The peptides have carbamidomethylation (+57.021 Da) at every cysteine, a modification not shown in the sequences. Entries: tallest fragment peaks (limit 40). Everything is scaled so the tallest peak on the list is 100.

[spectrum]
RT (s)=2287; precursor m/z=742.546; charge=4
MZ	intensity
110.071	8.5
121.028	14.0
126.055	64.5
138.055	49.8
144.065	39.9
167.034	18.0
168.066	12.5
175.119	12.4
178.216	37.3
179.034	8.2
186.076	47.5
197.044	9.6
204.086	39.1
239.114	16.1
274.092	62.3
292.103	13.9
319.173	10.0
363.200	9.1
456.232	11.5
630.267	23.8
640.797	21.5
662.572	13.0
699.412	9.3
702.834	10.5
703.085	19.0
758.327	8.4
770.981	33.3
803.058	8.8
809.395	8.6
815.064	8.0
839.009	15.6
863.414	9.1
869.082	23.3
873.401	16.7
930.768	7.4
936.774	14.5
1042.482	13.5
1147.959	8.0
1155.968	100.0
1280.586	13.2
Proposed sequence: not identified
Neutral mass: 2966.155 Da

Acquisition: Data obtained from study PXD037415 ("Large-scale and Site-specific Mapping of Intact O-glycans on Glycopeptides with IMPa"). The study covers Homo sapiens and Mus musculus. The proteins had been digested by trypsin. The spectra come from Orbitrap Fusion Lumos, and fragmentation was by HCD.